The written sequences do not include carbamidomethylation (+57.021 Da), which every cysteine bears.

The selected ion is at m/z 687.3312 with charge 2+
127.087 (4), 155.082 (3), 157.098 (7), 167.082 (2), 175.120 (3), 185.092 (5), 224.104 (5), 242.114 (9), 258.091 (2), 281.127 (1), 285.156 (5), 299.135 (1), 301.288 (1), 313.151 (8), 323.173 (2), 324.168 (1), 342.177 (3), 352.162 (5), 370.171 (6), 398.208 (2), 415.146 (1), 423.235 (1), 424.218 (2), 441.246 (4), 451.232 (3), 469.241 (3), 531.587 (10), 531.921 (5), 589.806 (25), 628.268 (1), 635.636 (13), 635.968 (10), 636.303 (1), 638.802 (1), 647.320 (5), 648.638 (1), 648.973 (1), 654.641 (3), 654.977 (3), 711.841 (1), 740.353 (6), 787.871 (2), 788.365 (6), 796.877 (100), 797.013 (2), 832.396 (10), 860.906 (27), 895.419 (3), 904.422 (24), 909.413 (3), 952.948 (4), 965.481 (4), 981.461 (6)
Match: PCVGDKDSSPGVR
ID confidence: 40%
Next best: none
Precursor neutral mass: 1372.648 Da
Peak labels: {"175.120": "y1", "423.235": "y8²⁺", "638.802": "y12²⁺", "258.091": "b2"}

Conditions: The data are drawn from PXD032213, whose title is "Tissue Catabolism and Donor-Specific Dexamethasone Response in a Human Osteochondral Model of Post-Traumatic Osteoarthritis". Sampled organism(s): Homo sapiens. Sample conditions: material: articular cartilage; clinical group: normal (Collins grade 0-1); treatment: no treatment; time: 21 days culture; medium: low-glucose phenol red-free DMEM. Peptides were generated by digestion with trypsin. Instrument: Q Exactive HF-X; fragmentation: HCD.